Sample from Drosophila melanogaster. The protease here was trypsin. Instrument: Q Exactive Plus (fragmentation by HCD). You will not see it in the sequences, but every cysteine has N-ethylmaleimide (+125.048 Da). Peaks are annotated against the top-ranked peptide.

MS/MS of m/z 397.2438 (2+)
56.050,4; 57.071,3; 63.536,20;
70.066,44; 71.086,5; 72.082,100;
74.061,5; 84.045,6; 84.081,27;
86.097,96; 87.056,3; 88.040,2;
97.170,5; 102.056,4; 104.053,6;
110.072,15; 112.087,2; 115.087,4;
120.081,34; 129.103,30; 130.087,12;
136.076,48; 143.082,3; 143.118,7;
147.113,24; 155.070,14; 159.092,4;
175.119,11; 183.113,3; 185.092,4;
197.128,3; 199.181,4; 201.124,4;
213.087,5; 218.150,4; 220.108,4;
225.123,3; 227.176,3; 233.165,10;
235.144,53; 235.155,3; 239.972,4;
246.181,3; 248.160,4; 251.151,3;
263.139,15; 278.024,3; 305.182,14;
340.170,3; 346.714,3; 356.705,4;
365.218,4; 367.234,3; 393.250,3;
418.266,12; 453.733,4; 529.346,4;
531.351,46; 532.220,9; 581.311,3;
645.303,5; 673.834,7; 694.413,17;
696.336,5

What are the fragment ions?
147.11 y1+ +K, 218.15 y2+ +A, 305.18 y3+ +S, 418.27 y4+ +L, 531.35 y5+ +L, 694.41 y6+ +Y, 263.14 b2+ +VY, 129.10 y1-H2O+, 130.09 y1-NH3+, 201.12 y2-NH3+, 235.14 a2+, 199.18 internal-LL-CO, 227.18 internal-LL, 72.08 V immonium, 84.08 K-NH3 immonium, 86.10 L/I immonium, 136.08 Y immonium

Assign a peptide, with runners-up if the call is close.
VYLLSAK
Chance of being right: 99%

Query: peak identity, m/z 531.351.
m/z 531.351 represents y5+, namely the last 5 residues (LLSAK), charge 1+.

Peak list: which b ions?
b2.

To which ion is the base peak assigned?
The signal at m/z 72.082 corresponds to V immonium, namely the immonium ion of valine.

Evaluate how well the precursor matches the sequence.
m/z calculated: 397.2445. Resulting error: -1.9 ppm.